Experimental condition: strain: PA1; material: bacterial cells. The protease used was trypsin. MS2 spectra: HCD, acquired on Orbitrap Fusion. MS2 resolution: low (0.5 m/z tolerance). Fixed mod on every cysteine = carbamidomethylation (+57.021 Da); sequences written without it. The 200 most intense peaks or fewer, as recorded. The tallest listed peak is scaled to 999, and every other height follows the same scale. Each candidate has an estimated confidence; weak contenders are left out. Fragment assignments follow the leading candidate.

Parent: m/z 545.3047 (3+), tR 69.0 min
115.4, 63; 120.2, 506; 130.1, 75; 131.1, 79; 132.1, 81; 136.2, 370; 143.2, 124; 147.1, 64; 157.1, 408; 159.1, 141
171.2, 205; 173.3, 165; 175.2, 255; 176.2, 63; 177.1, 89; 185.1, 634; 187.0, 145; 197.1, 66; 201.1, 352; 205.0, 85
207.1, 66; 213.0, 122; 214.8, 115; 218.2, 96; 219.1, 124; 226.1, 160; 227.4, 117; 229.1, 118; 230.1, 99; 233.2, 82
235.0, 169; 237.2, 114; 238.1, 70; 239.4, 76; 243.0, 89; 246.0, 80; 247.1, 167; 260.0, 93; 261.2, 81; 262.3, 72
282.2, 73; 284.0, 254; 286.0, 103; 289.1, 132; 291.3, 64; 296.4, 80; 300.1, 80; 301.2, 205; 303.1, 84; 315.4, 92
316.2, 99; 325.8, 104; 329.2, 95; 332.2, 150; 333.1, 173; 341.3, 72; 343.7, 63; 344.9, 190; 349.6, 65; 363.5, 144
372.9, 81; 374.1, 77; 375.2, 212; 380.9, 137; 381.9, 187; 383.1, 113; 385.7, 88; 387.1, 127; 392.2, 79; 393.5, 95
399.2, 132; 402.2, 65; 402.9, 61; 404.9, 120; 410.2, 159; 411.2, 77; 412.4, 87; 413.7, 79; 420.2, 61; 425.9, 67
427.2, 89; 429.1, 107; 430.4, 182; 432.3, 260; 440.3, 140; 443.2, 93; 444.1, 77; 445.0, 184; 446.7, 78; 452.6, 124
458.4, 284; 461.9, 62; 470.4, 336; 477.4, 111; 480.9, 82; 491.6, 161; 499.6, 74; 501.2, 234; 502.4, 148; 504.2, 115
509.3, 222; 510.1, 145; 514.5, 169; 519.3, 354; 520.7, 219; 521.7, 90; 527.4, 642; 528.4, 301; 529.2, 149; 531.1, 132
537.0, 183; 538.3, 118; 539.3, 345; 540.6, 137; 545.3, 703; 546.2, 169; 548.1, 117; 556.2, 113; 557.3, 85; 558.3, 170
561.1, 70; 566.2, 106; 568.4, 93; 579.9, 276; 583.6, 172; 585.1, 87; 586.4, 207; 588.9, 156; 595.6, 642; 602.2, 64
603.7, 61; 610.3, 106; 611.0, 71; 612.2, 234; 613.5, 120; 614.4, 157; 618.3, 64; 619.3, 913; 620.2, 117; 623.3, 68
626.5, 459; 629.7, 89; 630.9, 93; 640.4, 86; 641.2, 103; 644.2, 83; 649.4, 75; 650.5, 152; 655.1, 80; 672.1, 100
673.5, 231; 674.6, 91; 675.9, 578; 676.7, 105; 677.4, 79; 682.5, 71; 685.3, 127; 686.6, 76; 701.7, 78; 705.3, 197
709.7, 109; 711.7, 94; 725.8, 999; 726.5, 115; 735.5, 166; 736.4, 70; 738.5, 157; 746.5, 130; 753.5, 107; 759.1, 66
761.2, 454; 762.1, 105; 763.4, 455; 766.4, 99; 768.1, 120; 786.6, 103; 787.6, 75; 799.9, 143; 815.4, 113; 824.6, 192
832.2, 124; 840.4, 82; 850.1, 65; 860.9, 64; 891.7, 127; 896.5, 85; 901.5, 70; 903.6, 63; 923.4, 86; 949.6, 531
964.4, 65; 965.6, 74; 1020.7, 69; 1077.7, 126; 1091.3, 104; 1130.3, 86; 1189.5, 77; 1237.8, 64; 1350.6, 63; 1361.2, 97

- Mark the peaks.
  y1 +R (175.2) | y4 +ALA (430.4) | y5 +P (527.4) | y6 +V (626.5) | y7 +H (763.4) | y8 +W (949.6) | y9 +A (1020.7) | y10 +G (1077.7) | y11 +C (1237.8) | y11++ (619.3) | y12 +I (1350.6) | y12++ (675.9) | y13++ +V (725.8) | y14++ +A (761.2) | b2 +IA (185.1) | b6 (614.4) | b7 +A (685.3) | a2 or y1-H2O (157.1) | immonium W (159.1) | y5 isotope (528.4)

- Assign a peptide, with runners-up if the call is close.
  IAVICGAWHVPALAR [almost certain]

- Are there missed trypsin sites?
  None present.

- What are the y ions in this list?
  y1, y4, y5, y6, y7, y8, y9, y10, y11, y12, y13 and y14.